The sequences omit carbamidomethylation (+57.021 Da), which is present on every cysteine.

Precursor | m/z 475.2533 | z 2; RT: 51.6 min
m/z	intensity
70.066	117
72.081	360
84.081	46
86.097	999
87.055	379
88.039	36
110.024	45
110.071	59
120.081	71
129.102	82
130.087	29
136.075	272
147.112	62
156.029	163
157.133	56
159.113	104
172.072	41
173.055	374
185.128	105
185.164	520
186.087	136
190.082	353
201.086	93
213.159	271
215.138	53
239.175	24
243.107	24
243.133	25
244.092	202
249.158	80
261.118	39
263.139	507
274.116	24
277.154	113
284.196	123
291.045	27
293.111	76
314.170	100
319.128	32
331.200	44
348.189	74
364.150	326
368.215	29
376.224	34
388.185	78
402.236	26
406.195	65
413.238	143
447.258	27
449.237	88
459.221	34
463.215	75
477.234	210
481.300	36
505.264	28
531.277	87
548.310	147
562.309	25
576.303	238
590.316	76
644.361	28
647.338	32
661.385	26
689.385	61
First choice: VLAEYLANG (prob. 0.99)
Mods: none
Formula: C43H68N10O14
Monoisotopic mass: 948.4916 Da
Matched intensity: 74%
Bond coverage: 6 of 8
Protein match: RRM domain-containing protein (SMACR_00702, A0A8S8ZWS9)
Neutral mass: 948.492 Da
Residues the ladder does not order: V1-L2, N8-G9
Labelled peaks:
* 72.081 = imm V
* 86.097 = imm L/I
* 87.055 = imm N
* 136.075 = imm Y
* 157.133 = internal LA-CO
* 172.072 = y2-H2O
* 173.055 = y2-NH3
* 185.128 = internal LA
* 185.164 = a2
* 186.087 = internal AN
* 190.082 = y2
* 201.086 = internal AE
* 213.159 = b2
* 243.107 = y3-H2O
* 244.092 = y3-NH3
* 249.158 = internal YL-CO
* 261.118 = y3
* 277.154 = internal YL
* 284.196 = b3
* 293.111 = internal EY
* 314.170 = internal LAE
* 348.189 = internal YLA
* 364.150 = internal AEY
* 388.185 = internal EYL-H2O
* 406.195 = internal EYL
* 413.238 = b4
* 477.234 = internal LAEY
* 548.310 = a5
* 576.303 = b5
* 661.385 = a6
* 689.385 = b6

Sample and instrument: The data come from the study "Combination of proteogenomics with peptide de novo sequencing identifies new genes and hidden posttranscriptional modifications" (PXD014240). The biological material was derived from Sordaria macrospora. Sample conditions: strain: R19027 (wild type); genotype: wild type; genome: PRJNA391581; material: mycelium; time: 7 days; medium: BMM liquid medium; method: trypsin digestion, pH 8. The enzyme used for digestion was trypsin.